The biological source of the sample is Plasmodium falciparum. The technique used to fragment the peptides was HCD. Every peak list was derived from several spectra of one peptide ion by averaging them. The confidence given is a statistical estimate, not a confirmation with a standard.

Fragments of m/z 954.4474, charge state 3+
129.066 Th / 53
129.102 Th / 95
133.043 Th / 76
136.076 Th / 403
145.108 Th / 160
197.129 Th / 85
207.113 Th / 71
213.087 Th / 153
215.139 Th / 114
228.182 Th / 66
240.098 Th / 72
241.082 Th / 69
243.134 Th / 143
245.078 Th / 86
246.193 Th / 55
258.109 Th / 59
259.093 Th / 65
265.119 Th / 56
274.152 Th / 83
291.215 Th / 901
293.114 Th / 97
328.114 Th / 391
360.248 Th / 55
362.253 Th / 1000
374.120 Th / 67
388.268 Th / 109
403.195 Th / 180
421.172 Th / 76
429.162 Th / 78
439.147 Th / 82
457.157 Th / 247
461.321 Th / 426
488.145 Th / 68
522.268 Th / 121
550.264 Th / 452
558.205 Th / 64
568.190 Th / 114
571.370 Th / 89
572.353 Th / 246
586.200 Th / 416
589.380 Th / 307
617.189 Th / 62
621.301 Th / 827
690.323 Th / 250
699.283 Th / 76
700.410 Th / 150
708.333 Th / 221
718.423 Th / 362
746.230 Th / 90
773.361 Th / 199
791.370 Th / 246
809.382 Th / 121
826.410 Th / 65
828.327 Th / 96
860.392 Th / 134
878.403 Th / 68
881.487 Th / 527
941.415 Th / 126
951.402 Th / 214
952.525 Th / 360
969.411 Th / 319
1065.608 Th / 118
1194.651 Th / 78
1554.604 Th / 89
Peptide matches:
#1 [iTRAQ4plex]-EEFASTC[Carbamidomethyl]PDDEEIELAYEQVAK[iTRAQ4plex] (99%)
Modified residues: an iTRAQ 4-plex tag on the N-terminus, carbamidomethylation on C7 and an iTRAQ 4-plex tag on K22
Matched intensity: 87%
Bond coverage: 17 of 21
Order not fixed by the main ion series: P8-E12
Ions assigned: 133.043 (immonium C(cam)), 136.076 (immonium Y), 145.108 (cleaved tag), 213.087 (int(PD)), 215.139 (int(EI-CO)), 240.098 (int(EQ-H2O)), 241.082 (int(EE-H2O)), 243.134 (int(EI)), 245.078 (int(DE)), 258.109 (int(EQ)), 259.093 (int(EE)), 265.119 (int(YE-CO)), 274.152 (b1), 291.215 (y1), 293.114 (int(YE)), 328.114 (int(PDD)), 362.253 (y2), 374.120 (int(DEE)), 403.195 (b2), 421.172 (int(YEQ)), 457.157 (int(PDDE)), 461.321 (y3), 488.145 (int(C[Carbamidomethyl]PDD)), 522.268 (a3), 550.264 (b3), 571.370 (y4-H2O), 572.353 (y4-NH3), 586.200 (int(PDDEE)), 589.380 (y4), 621.301 (b4), 690.323 (b5-H2O), 699.283 (int(PDDEEI)), 700.410 (y5-H2O), 708.333 (b5), 718.423 (y5), 791.370 (b6-H2O), 809.382 (b6), 881.487 (y6), 941.415 (a7), 951.402 (b7-H2O), 952.525 (y7), 969.411 (b7), 1065.608 (y8), 1194.651 (y9), 1554.604 (b12)